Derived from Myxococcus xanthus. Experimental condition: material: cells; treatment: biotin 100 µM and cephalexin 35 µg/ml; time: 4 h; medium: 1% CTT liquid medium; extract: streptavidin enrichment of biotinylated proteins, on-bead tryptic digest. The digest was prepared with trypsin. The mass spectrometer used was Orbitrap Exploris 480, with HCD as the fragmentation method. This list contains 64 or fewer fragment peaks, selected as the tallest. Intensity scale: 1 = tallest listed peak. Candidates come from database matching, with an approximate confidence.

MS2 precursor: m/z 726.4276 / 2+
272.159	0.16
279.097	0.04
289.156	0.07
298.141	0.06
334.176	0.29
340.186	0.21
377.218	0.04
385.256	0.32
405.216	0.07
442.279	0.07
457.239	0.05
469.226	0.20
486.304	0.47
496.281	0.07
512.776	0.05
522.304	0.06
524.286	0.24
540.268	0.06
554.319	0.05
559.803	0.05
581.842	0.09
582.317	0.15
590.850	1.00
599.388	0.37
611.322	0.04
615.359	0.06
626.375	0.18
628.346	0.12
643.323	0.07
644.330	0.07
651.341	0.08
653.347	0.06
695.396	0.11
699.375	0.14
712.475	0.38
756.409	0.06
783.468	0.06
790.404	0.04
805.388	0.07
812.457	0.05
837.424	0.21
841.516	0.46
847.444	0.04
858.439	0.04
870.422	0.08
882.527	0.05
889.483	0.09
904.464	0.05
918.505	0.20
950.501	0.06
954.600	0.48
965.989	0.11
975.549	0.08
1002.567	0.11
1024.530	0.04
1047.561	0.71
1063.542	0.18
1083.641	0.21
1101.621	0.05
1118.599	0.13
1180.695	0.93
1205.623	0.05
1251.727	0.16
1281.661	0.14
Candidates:
#1 SLAPELELLTPIR (0.99)
Theoretical neutral mass: 1450.8395 Da
Matched intensity: 57%
Bond coverage: 9 of 12
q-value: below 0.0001
Interpreted peaks: 272.159: b3, 298.141: int. APE, 340.186: int. PEL, 385.256: y3, 469.226: int. PELE, 486.304: y4, 581.842: y10-H2O²⁺, 582.317: int. PELEL, 590.850: y10²⁺, 599.388: y5, 626.375: y11²⁺, 695.396: int. PELELL, 712.475: y6, 841.516: y7, 954.600: y8, 1083.641: y9, 1180.695: y10, 1251.727: y11
Likely interfering peptide: AVYAPIWEAYLR, 2+, precursor 726.39. Ions: 334.176: b3, 405.216: b4, 522.304: y4, 837.424: y6, 1047.561: y8, 1118.599: y9, 1281.661: y10